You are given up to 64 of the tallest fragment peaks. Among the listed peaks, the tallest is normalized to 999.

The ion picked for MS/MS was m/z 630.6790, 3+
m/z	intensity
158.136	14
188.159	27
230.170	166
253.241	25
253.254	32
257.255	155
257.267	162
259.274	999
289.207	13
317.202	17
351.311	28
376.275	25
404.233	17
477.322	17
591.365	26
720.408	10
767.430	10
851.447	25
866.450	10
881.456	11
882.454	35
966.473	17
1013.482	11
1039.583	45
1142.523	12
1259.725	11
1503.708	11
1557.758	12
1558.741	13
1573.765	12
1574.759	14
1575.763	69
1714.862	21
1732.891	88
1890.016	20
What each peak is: 376.275 = y1 +K(+229.16) | 477.322 = y2 +T | 591.365 = y3 +N | 720.408 = y4 +E | 851.447 = y5 +M | 966.473 = y6 +D | 317.202 = b1 +(+229.16)-S | 404.233 = b2 +S | 1039.583 = b5 +YK(+229.16)D | 289.207 = a1 | 1890.016 = p | 230.170 = intact tag
Best match: (+229.16)-SSYK(+229.16)DMENTK(+229.16) (probable)
PTMs: a TMT 6/10/11-plex tag on the N-terminus, a TMT 6/10/11-plex tag on K4 and a TMT 6/10/11-plex tag on K10
Formula: C73[13C]12H139N16[15N]3O26S
Calculated monoisotopic mass: 1889.0173 Da
Bonds covered: 8 of 9
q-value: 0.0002
Order not shown by the fragments: Y3-K4

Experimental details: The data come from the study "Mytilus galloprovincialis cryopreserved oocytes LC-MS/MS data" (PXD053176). In terms of species, the sample is from Mytilus galloprovincialis. The sample: material: oocytes; multiplexed conditions: seawater control, DMSO 1.5 M, ethylene glycol 1.5 M, each cryoprotectant with flash freezing or monitored slow freezing; fraction: 5. The protein sample was treated with trypsin for digestion. The spectra were recorded on LTQ Orbitrap Elite.